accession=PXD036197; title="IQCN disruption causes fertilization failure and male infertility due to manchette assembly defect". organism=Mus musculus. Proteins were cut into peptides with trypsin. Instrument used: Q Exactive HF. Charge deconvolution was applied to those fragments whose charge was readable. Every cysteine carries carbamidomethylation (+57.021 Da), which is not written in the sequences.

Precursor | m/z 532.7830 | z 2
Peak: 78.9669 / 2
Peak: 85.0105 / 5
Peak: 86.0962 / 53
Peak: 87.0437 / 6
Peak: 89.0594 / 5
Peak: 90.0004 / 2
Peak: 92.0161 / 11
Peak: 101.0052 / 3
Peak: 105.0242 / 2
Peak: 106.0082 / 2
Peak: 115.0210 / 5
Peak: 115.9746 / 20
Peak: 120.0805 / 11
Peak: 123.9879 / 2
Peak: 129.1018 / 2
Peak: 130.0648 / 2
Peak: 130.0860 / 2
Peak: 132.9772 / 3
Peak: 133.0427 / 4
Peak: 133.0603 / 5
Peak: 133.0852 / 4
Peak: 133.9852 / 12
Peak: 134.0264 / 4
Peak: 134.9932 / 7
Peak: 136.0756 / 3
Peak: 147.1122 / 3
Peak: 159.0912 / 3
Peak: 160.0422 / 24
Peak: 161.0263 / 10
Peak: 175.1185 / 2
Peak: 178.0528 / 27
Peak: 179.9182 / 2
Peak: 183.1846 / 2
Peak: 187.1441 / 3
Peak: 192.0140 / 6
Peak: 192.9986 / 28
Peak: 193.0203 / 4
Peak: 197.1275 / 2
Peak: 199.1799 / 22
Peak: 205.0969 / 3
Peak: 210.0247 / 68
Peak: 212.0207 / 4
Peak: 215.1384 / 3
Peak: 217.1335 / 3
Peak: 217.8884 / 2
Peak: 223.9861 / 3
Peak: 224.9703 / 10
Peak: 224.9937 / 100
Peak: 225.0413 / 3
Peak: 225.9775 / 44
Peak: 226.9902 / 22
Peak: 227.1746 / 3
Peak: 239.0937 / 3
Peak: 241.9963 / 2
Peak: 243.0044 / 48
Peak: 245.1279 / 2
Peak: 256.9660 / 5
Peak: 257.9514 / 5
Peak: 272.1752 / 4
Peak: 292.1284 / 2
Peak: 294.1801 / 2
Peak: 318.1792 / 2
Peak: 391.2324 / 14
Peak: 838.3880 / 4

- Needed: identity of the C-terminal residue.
  The residue is lysine (K).

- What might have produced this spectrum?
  {"LICTWPFK": 0.95}

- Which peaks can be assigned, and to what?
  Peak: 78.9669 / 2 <?>
Peak: 85.0105 / 5 <?>
Peak: 86.0962 / 53 <imm. L/I>
Peak: 87.0437 / 6 <?>
Peak: 89.0594 / 5 <?>
Peak: 90.0004 / 2 <?>
Peak: 92.0161 / 11 <?>
Peak: 101.0052 / 3 <?>
Peak: 105.0242 / 2 <?>
Peak: 106.0082 / 2 <?>
Peak: 115.0210 / 5 <?>
Peak: 115.9746 / 20 <?>
Peak: 120.0805 / 11 <imm. F>
Peak: 123.9879 / 2 <?>
Peak: 129.1018 / 2 <y1-H2O>
Peak: 130.0648 / 2 <?>
Peak: 130.0860 / 2 <y1-NH3>
Peak: 132.9772 / 3 <?>
Peak: 133.0427 / 4 <imm. C(cam)>
Peak: 133.0603 / 5 <?>
Peak: 133.0852 / 4 <?>
Peak: 133.9852 / 12 <?>
Peak: 134.0264 / 4 <?>
Peak: 134.9932 / 7 <?>
Peak: 136.0756 / 3 <?>
Peak: 147.1122 / 3 <y1>
Peak: 159.0912 / 3 <imm. W>
Peak: 160.0422 / 24 <?>
Peak: 161.0263 / 10 <?>
Peak: 175.1185 / 2 <?>
Peak: 178.0528 / 27 <?>
Peak: 179.9182 / 2 <?>
Peak: 183.1846 / 2 <?>
Peak: 187.1441 / 3 <?>
Peak: 192.0140 / 6 <?>
Peak: 192.9986 / 28 <?>
Peak: 193.0203 / 4 <?>
Peak: 197.1275 / 2 <?>
Peak: 199.1799 / 22 <a2>
Peak: 205.0969 / 3 <?>
Peak: 210.0247 / 68 <?>
Peak: 212.0207 / 4 <?>
Peak: 215.1384 / 3 <?>
Peak: 217.1335 / 3 <?>
Peak: 217.8884 / 2 <?>
Peak: 223.9861 / 3 <?>
Peak: 224.9703 / 10 <?>
Peak: 224.9937 / 100 <?>
Peak: 225.0413 / 3 <?>
Peak: 225.9775 / 44 <?>
Peak: 226.9902 / 22 <?>
Peak: 227.1746 / 3 <b2>
Peak: 239.0937 / 3 <?>
Peak: 241.9963 / 2 <?>
Peak: 243.0044 / 48 <?>
Peak: 245.1279 / 2 <?>
Peak: 256.9660 / 5 <?>
Peak: 257.9514 / 5 <?>
Peak: 272.1752 / 4 <?>
Peak: 292.1284 / 2 <?>
Peak: 294.1801 / 2 <y2>
Peak: 318.1792 / 2 <?>
Peak: 391.2324 / 14 <y3>
Peak: 838.3880 / 4 <y6>

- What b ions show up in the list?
  b2.

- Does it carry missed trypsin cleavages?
  There are none.

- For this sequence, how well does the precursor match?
  That is an error of -1.0 ppm, since the calculated m/z is 532.7835.

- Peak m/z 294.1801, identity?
  The ion y2 accounts for m/z 294.1801: the last 2 residues (FK), charge 1+.